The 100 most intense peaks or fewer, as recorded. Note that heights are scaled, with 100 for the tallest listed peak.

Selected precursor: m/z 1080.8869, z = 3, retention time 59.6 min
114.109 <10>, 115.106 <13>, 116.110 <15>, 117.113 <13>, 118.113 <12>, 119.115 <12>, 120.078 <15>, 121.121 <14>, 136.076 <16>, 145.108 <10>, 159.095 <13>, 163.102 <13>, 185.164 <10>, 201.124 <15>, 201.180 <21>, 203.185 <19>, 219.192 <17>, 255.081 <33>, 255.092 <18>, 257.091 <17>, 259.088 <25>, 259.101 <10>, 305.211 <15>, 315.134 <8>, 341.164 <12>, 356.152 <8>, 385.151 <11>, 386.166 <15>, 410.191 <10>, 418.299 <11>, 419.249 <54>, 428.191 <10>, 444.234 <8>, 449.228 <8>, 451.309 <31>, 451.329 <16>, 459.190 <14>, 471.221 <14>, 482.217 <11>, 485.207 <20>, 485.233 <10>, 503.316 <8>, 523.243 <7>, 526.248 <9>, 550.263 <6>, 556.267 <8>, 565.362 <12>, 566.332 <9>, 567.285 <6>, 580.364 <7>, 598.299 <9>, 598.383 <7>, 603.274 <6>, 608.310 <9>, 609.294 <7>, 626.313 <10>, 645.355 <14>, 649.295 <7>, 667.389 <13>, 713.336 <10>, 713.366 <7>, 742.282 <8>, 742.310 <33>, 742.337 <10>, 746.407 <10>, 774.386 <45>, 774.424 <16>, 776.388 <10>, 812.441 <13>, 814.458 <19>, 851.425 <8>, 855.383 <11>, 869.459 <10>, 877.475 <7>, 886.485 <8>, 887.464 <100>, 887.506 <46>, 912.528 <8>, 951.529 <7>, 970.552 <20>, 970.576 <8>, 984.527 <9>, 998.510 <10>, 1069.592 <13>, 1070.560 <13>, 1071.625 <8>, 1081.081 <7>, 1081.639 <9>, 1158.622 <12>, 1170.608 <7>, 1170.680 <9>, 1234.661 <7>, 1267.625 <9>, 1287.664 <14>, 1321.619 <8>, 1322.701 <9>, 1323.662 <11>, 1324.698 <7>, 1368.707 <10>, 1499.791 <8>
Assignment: (+304.21)-NPEEIPWGSAGADIIVESTGVFTDK(+304.21) - probable, 90%
Molecular formula: C131[13C]14H226N34[15N]2O47 | Explained intensity: 37% | Backbone bonds with an ion: 14 of 24 | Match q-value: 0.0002 | Observed mass: 3239.639 Da | Residues the ladder does not order: P2-E3, G8-I14, I15-V16, S18-T19, G20-V21
Ions assigned:
| m/z | ion |
|---|---|
| 451.309 | y1 |
| 566.332 | y2 |
| 667.389 | y3 |
| 814.458 | y4 |
| 970.552 | y6 |
| 1158.622 | y8 |
| 1287.664 | y9 |
| 1499.791 | y11 |
| 419.249 | b1 |
| 645.355 | b3 |
| 774.386 | b4 |
| 887.464 | b5 |
| 984.527 | b6 |
| 1170.608 | b7 |
| 1368.707 | y10-18 |
| 998.510 | y17-18(2+) |
| 869.459 | b5-18 |
| 428.191 | int(PWGS) |
| 159.095 | immonium W |
| 305.211 | intact tag |
| 114.109 | reporter |
| 115.106 | reporter |
| 116.110 | reporter |
| 117.113 | reporter |
| 118.113 | reporter |
| 119.115 | reporter |
| 121.121 | reporter |

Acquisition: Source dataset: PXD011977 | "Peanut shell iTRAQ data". The biological source of the sample is Arachis hypogaea. Sample conditions: run type: fraction series; material: shell; extract: high-pH reversed-phase peptide fraction; itraq channels: mixed treatment conditions. Protein cleavage by trypsin. The peptides were measured on TripleTOF 5600.